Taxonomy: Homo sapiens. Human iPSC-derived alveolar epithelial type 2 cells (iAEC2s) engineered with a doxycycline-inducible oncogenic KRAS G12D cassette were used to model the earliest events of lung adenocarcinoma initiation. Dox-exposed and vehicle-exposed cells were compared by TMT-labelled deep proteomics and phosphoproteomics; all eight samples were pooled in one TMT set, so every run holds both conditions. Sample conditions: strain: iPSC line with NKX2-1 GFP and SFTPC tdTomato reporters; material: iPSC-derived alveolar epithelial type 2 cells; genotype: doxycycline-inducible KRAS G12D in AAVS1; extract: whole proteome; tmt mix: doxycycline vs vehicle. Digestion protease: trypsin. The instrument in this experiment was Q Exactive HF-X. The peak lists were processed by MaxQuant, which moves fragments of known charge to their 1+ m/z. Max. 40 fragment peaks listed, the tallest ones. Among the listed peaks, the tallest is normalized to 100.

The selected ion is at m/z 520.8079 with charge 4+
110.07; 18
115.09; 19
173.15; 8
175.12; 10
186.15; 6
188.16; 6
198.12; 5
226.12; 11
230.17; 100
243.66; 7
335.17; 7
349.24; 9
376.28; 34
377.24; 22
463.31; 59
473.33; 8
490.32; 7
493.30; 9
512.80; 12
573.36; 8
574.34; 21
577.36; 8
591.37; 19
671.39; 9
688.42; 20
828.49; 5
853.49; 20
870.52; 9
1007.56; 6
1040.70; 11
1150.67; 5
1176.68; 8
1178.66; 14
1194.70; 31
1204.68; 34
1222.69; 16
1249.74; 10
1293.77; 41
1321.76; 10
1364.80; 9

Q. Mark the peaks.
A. immonium H at 110.07, internal-PQ-CO at 198.12, internal-PQ at 226.12, whole tag at 230.17, a1 at 349.24, y1 at 376.28, b1 at 377.24, y2 at 463.31, b2 at 490.32, b7++ at 512.80, y3-H2O at 573.36, y3-NH3 at 574.34, b3 at 577.36, y3 at 591.37, y4-NH3 at 671.39, y4 at 688.42, b5-NH3 at 853.49, b5 at 870.52, b7-NH3 at 1007.56, a9 at 1194.70, b9-H2O at 1204.68, b9 at 1222.69, a10 at 1293.77, b10 at 1321.76

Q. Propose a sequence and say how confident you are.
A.
* (tmt)-FLSHRPGPTVAPQSK(tmt) - very strong, 99%